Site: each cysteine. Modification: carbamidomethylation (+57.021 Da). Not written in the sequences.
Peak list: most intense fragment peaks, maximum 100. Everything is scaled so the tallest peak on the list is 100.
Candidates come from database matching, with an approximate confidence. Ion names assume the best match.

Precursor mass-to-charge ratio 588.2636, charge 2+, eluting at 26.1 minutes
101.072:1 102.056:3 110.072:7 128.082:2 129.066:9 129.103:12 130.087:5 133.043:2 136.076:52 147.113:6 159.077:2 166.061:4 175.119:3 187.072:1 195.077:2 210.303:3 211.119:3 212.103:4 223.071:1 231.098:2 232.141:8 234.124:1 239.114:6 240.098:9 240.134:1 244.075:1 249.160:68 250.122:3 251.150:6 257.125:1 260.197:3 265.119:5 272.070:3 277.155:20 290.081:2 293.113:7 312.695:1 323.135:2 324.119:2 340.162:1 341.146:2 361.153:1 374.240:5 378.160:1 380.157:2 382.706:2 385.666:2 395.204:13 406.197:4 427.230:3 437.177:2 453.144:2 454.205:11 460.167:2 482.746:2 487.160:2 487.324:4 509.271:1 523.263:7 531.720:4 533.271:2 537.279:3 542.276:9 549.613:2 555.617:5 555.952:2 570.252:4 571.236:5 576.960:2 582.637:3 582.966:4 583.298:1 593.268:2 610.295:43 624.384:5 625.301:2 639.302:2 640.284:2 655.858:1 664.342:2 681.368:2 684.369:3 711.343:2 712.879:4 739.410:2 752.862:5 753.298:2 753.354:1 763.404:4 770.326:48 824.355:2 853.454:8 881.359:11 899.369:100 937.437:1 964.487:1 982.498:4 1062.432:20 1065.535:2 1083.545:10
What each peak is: 175.119: y1; 232.141: y2; 395.204: y3; 523.263: y4; 610.295: y5; 770.326: y6; 385.666: y6²⁺; 899.369: y7; 1062.432: y8; 531.720: y8²⁺; 277.155: b2; 406.197: b3; 593.268: y5-NH3; 753.298: y6-NH3; 881.359: y7-H2O; 249.160: a2; 265.119: internal YE-CO; 272.070: internal EC-H2O; 290.081: internal EC; 293.113: internal YE; 453.144: internal YEC; 101.072: imm. Q; 102.056: imm. E; 133.043: imm. C(cam); 136.076: imm. Y
Best candidate: LYECSQYGR 99%
Molecular formula: C50H74N14O17S
Monoisotopic mass: 1174.5077 Da
Explained intensity: 63%
Bonds covered: 8 of 8
Protein: Zinc finger protein 623 (ZNF623, O75123)
Position in protein: 486-494
Taxon: Homo sapiens
Measured neutral mass: 1174.513 Da
Order taken from the database: none

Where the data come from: Species sampled: Homo sapiens. Experimental condition: strain: U2OS; material: cells; method: Q Exactive HF; fraction: F1. Proteins were proteolysed with trypsin. Fragmentation by HCD.